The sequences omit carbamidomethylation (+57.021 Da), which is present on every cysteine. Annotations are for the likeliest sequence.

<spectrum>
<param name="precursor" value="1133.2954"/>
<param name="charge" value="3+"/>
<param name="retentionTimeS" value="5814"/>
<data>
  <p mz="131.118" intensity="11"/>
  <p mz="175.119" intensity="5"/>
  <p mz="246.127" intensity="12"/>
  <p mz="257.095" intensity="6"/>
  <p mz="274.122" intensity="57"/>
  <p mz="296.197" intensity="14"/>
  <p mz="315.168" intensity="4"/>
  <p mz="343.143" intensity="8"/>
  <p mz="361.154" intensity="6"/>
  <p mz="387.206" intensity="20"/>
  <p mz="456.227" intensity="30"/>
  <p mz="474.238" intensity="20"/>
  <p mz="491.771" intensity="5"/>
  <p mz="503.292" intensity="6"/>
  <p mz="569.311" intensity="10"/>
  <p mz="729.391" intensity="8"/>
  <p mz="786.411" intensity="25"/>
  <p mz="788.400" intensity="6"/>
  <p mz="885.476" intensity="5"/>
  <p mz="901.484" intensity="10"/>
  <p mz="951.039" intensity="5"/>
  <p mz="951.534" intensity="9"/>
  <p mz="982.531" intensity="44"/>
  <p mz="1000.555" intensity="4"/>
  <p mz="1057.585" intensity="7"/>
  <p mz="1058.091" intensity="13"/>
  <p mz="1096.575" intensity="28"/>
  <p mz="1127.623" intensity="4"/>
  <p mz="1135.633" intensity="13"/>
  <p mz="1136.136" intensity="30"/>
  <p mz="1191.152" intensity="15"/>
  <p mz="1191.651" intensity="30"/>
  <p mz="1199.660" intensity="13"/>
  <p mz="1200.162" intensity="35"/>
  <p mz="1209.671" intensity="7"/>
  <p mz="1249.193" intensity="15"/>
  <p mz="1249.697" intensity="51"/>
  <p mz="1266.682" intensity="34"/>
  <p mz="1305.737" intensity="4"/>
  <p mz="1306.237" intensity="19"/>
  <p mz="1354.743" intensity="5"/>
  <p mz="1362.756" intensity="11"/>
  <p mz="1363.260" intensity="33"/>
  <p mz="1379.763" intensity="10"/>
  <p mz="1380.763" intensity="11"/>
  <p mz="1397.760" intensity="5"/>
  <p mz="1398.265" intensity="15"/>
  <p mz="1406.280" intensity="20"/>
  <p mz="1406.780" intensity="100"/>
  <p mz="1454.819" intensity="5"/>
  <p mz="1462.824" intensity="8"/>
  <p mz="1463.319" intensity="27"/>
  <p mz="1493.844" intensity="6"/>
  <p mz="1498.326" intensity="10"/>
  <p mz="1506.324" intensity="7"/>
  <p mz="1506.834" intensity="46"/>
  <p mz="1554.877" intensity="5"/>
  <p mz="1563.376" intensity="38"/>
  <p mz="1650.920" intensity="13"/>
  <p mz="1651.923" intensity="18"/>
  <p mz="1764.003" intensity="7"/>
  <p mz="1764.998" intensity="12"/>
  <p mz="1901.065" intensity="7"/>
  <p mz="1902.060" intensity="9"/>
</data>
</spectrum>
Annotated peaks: 274.122 [b2], 982.531 [y9], 1200.162 [b23-NH3²⁺], 1266.682 [y12], 1363.260 [y26²⁺+i], 1136.136 [y22²⁺+i], 1191.651 [y11-H2O], 456.227 [b4-H2O], 1096.575 [y10], 786.411 [y7], 387.206 [b3], 1406.280 [y27²⁺], 474.238 [b4], 1651.923 [y16+i], 1249.193 [y24²⁺], 1191.152 [y23-NH3²⁺], 1199.660 [y23²⁺], 1135.633 [y22²⁺], 1650.920 [y16], 1058.091 [b20-NH3²⁺], 246.127 [a2], 1764.998 [y17+i], 1362.756 [y26²⁺], 1380.763 [y13+i], 569.311 [b5-H2O], 1379.763 [y13], 901.484 [b8], 1902.060 [y18+i], 951.534 [y18²⁺+i], 729.391 [y6], 1462.824 [y28²⁺], 343.143 [internal CLS-H2O], 1764.003 [y17], 1209.671 [y11], 1057.585 [y20²⁺], 1506.324 [y29²⁺], 1901.065 [y18], 788.400 [b7], 361.154 [internal CLS], 503.292 [y4], 175.119 [y1], 491.771 [y9²⁺], 951.039 [y18²⁺], 885.476 [y8], 1397.760 [y27-NH3²⁺], 1000.555 [b9], 1305.737 [y25²⁺], 315.168 [internal ISN], 1127.623 [precursor-NH3³⁺]
Proposed sequence: LCLSISNLVQGVNVHLGTLIGLNPVGPESQIR
Posterior probability: 0.99
Chemical formula: C149H253N43O45S
Precursor mass error: +2.7 ppm
Explained intensity: 67%
Backbone bonds with an ion: 23 of 31
Source protein: BPI fold-containing family B member 2 (BPIFB2, Q8N4F0)
Taxon: Homo sapiens

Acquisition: The sample is from Homo sapiens. Proteolysis was carried out with trypsin. The experiment used HCD for fragmentation.